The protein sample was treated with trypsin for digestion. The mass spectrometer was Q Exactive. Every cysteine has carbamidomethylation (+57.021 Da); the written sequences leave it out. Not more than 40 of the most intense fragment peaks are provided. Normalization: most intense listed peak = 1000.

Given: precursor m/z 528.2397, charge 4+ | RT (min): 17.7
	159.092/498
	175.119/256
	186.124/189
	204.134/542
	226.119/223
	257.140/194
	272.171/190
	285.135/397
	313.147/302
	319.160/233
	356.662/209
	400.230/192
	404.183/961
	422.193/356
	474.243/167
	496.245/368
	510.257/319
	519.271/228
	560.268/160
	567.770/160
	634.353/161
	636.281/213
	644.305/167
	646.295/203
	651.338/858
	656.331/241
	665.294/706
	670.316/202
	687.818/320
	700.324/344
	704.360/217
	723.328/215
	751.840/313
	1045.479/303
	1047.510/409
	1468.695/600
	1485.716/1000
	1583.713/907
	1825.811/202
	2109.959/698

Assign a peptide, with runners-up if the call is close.
HFHWGASDDKGSEHTVDGK 0.99

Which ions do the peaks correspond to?
159.09 [immonium W], 186.12 [y2-H2O], 204.13 [y2], 257.14 [a2], 285.14 [b2], 319.16 [y3], 404.18 [b3-H2O], 422.19 [b3], 519.27 [y5], 636.28 [b17^3], 656.33 [y6], 665.29 [b5], 687.82 [y13^2], 723.33 [y14^2], 751.84 [y15^2], 1825.81 [y17]

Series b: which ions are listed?
b2, b3, b5 and b17.

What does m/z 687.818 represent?
The signal at m/z 687.818 is annotated y13^2: the last 13 residues (SDDKGSEHTVDGK), charge 2+.

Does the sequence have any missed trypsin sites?
Cleavage was missed after K10, for a total of 1.

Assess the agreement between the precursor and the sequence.
theoretical_mz=528.2398; error=-0.2 ppm.